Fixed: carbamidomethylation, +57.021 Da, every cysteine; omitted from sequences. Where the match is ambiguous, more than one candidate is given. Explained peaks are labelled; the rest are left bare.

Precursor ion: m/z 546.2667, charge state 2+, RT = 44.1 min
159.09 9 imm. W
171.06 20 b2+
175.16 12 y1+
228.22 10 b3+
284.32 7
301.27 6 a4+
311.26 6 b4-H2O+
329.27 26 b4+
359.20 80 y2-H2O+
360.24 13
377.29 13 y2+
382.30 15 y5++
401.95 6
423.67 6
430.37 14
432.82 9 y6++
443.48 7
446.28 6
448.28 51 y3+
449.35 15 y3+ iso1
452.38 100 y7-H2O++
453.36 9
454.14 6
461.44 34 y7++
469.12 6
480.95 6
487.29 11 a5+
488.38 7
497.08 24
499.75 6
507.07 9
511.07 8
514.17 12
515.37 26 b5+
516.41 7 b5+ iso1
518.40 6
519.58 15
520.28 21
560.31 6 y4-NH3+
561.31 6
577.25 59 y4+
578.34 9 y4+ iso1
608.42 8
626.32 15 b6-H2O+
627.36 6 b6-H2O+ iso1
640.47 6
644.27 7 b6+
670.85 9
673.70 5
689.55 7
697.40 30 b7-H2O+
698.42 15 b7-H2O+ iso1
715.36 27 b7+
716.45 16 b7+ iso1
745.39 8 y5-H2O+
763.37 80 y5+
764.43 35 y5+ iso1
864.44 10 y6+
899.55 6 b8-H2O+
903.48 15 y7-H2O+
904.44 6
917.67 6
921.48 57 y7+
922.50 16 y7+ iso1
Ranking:
  GLGTWEAW[+15.9949]R | 90%
Mods: oxidation on W8
Elemental formula: C50H70N14O14
Theoretical neutral mass: 1090.5196 Da
Mass error: -0.7 ppm
Matched intensity: 78%
Neutral mass: 1090.519 Da
Residues the ladder does not order: G1-L2

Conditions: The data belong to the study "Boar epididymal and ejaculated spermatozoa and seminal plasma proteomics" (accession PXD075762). Sample from Sus scrofa domesticus. Recorded for this sample: strain: Pietrain; material: ejaculated spermatozoa; health: mature fertile; fraction: gel band 18; extract: SDS extraction, SDS-PAGE in-gel tryptic digest. The enzyme used for digestion was trypsin. Fragmentation by CID; spectra measured on LTQ Orbitrap Velos. Fragment masses are of low resolution, good to about 0.5 m/z.